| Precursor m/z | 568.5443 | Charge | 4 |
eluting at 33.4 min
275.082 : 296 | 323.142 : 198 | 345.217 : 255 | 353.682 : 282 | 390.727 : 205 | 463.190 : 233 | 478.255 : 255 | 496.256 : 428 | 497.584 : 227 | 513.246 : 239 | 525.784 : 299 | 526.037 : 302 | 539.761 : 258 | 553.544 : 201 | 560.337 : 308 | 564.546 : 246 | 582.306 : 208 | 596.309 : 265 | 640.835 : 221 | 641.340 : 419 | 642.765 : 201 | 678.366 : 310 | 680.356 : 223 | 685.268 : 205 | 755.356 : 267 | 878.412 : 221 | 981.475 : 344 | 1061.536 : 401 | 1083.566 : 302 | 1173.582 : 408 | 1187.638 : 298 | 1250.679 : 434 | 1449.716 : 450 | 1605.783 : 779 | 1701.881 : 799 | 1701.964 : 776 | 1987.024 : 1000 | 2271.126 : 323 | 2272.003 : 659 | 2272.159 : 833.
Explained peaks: y3 +PTK (345.217) | y5 +SK (560.337) | y8 +C(+57.02)NF (981.475) | y11++ +SIV (640.835) | b8 (878.412) | b9++ +I (496.256) | b10++ +S (539.761) | b11++ +I (596.309) | b11-H2O (1173.582)
Proposed peptides: {"DGIN(+0.98)SRPHISIVC(+57.02)NFSKPTK": "favoured, 80%", "something unlisted": "outside chance, 20%"}

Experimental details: Species sampled: Chryseobacterium nematophagum. The study asks how Rhs toxin complexes (RtnA, RtnB, RtnC) of Chryseobacterium nematophagum are secreted and whether secretion depends on the type IX secretion system. Culture supernatant proteins (secretomes) from wild type and a T9SS mutant were compared by label-free proteomics, three replicates each. Sample details: material: culture supernatant (secreted proteins); time: overnight culture; extract: TCA precipitation. Proteolytic enzyme: trypsin. MS/MS acquired on timsTOF HT.